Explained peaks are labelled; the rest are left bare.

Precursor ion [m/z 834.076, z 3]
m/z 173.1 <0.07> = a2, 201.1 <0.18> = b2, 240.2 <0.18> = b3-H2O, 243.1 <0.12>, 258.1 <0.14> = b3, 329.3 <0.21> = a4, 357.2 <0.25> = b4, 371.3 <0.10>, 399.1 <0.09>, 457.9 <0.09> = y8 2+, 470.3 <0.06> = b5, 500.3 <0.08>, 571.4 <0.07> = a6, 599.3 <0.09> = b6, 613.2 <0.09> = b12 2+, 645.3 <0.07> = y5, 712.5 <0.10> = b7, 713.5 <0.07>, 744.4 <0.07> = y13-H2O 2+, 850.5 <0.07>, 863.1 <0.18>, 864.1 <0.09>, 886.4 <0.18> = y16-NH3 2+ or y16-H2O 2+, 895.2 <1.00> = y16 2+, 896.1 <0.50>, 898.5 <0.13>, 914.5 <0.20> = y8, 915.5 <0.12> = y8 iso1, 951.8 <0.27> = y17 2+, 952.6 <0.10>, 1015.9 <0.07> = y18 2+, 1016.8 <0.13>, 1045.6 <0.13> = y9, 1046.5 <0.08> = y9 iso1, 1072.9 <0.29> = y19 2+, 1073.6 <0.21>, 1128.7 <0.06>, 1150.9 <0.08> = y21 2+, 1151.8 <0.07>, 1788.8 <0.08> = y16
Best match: VTGVIEIPEGTEMVMPGDHITM[Oxidation]K (likely, 75%); or VTGVIEIPEGTEMVM[Oxidation]PGDHITMK (unlikely, 10%); or something else (unlikely, 15%)
Localization is not certain.
Protein's organism: Ruminiclostridium cellulolyticum | Observed mass: 2499.206 Da

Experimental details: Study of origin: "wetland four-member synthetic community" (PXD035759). Sample details: organism: Ruminiclostridium cellulolyticum + Desulfovibrio vulgaris + Methanospirillum hungatei + Methanosaeta concilii; strain: H10 + Hildenborough + JF-1 + GP6; material: cells (quad-culture cell pellet); medium: modified VM medium with 10 g/L cellulose. The digest was prepared with trypsin. The fragmentation method was HCD, and the measurements were made on LTQ Orbitrap Elite. The fragment scans are low resolution (about ±0.5 m/z).